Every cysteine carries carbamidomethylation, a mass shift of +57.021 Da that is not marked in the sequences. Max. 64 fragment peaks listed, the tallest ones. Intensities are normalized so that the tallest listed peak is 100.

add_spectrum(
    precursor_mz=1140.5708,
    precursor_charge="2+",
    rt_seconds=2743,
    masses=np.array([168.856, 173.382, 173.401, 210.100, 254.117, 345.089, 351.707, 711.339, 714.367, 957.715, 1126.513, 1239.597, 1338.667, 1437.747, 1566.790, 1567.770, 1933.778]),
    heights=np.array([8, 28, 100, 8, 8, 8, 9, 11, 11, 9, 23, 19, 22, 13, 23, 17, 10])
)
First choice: DLSELGVEVVLSEQAYSAGTGR [strong]
Modified residues: none | Chemical formula: C97H158N26O37 | Monoisotopic mass: 2279.1281 Da | Precursor error: -0.5 ppm | Protein's organism: Ferrimicrobium acidiphilum | Residues whose order the peaks leave open: D1-V7, S12-A15, Y16-R22
Ions assigned: {"711.339": "y7", "1126.513": "y11", "1239.597": "y12", "1338.667": "y13", "1437.747": "y14", "1566.790": "y15", "714.367": "b7"}

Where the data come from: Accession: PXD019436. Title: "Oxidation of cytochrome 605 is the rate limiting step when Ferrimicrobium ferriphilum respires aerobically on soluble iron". The sample analysed here came from Ferrimicrobium acidiphilum DSM 19497. Experimental condition: run type: fraction series; strain: DSM 19497; material: cells; fraction: basic reverse phase fraction 09. The protein sample was treated with trypsin for digestion. Setup: Orbitrap Fusion, HCD.